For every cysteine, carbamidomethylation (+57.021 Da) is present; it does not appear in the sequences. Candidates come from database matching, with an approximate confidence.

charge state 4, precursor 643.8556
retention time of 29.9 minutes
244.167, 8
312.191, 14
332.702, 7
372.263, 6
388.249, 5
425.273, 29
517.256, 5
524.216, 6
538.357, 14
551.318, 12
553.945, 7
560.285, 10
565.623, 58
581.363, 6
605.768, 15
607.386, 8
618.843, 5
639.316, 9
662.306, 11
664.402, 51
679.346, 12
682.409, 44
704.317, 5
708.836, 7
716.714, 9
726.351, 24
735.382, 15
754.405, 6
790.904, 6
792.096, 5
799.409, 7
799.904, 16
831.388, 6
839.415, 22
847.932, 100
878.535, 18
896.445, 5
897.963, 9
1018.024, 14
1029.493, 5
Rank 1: TPLIISGPVPQGDRHEFNELKPK
Reliability: 90%
Formula: C116H186N32O34 | Calculated monoisotopic mass: 2571.3809 Da | Error: +4.8 ppm | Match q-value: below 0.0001
Fragment assignments:
244.167, 8 (y2)
312.191, 14 (b3)
332.702, 7 (none)
372.263, 6 (y3)
388.249, 5 (none)
425.273, 29 (b4)
517.256, 5 (none)
524.216, 6 (none)
538.357, 14 (b5)
551.318, 12 (none)
553.945, 7 (none)
560.285, 10 (none)
565.623, 58 (y14 3+)
581.363, 6 (int PLIISG)
605.768, 15 (none)
607.386, 8 (b6-H2O)
618.843, 5 (none)
639.316, 9 (none)
662.306, 11 (none)
664.402, 51 (b7-H2O)
679.346, 12 (none)
682.409, 44 (b7)
704.317, 5 (none)
708.836, 7 (none)
716.714, 9 (y19 3+)
726.351, 24 (none)
735.382, 15 (y12 2+)
754.405, 6 (y20 3+)
790.904, 6 (y13-NH3 2+)
792.096, 5 (y21 3+)
799.409, 7 (y13 2+)
799.904, 16 (none)
831.388, 6 (none)
839.415, 22 (y14-NH3 2+)
847.932, 100 (y14 2+)
878.535, 18 (b9)
896.445, 5 (none)
897.963, 9 (none)
1018.024, 14 (y18 2+)
1029.493, 5 (none)

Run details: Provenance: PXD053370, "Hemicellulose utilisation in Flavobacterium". The analysed material came from Flavobacterium sp. F52. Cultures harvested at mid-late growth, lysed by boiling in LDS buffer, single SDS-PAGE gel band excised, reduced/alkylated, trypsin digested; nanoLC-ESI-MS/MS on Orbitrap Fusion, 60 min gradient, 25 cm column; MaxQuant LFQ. Sample details: material: whole cells; medium: minimal A medium with glucose. The proteins had been digested by trypsin. The instrument used was Orbitrap Fusion.